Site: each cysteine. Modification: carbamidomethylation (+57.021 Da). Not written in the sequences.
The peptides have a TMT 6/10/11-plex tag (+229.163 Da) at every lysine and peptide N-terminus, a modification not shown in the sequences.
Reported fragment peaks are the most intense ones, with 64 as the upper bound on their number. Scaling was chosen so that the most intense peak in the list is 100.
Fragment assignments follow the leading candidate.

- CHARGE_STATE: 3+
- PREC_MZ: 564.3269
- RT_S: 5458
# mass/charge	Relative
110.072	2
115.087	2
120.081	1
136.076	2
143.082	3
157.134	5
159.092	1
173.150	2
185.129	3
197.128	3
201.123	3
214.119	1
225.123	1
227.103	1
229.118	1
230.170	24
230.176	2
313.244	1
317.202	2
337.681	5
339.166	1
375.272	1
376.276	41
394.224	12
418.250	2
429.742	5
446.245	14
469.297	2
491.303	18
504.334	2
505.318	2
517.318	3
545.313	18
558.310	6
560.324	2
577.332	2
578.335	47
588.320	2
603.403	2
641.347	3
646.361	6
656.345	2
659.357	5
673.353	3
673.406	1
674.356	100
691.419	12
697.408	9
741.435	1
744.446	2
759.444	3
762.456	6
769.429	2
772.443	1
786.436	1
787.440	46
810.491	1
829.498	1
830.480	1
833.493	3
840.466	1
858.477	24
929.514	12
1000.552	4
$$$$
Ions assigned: 376.276 = y1 +K; 491.303 = y2 +D; 578.335 = y3 +S; 691.419 = y4 +L; 762.456 = y5 +A; 833.493 = y6 +A; 317.202 = b1 +S; 446.245 = b2 +E; 545.313 = b3 +V; 674.356 = b4 +E; 787.440 = b5 +L; 858.477 = b6 +A; 929.514 = b7 +A; 1000.552 = b8 +A; 560.324 = y3-18; 673.406 = y4-18; 744.446 = y5-18; 656.345 = b4-18; 769.429 = b5-18; 840.466 = b6-18; 418.250 = a2; 517.318 = a3; 646.361 = a4; 759.444 = a5; 830.480 = a6; 115.087 = int. AA-28; 143.082 = int. AA; 157.134 = int. LA-28; 185.129 = int. LA; 201.123 = int. LS; 214.119 = int. AAA; 229.118 = int. EV; 230.170 = intact tag
Leading candidate: SEVELAAALSDK
Certainty: very strong
Not ruled out: none
Modifications: only the fixed ones
Molecular formula: C68[13C]8H129N15[15N]2O25
Theoretical neutral mass: 1689.9555 Da
Mass error: +2.0 ppm
Share of listed intensity explained: 83%
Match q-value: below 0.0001
Protein match: Lamin-B2 (LMNB2, Q03252)
Residues: 159-170
Species: Homo sapiens
Measured neutral mass: 1689.959 Da

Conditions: Source species: Homo sapiens. Sample conditions: run type: fraction series; material: cells; fraction: 3. Protein digestion was performed with trypsin. The instrument was Q Exactive HF, and the fragmentation method was HCD.